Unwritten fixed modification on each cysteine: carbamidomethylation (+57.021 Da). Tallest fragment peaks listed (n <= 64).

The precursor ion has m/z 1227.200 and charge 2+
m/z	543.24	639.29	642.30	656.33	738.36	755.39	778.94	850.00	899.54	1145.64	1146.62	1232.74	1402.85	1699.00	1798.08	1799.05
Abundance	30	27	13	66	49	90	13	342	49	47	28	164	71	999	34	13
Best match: GIENELVPQAGLPLHLIQVSGLR, probability 0.60
Fragment ions: b5 = 543.24, b6-NH3 = 639.29, b6 = 656.33, b7-NH3 = 738.36, b7 = 755.39, y16++ = 850.00, y17++ = 899.54, y11 = 1232.74, y13 = 1402.85, y16 = 1699.00, y17 = 1798.08

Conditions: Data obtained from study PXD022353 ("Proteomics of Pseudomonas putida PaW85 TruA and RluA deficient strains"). Taxonomy: Pseudomonas putida KT2440. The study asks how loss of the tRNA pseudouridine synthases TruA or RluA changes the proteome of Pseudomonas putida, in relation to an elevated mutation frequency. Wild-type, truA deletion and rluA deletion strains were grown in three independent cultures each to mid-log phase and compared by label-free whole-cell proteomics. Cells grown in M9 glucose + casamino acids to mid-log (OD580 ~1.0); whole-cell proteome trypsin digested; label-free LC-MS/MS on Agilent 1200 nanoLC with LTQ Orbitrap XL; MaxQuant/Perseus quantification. Peptides were produced with trypsin as the protease. Acquired on LTQ Orbitrap XL.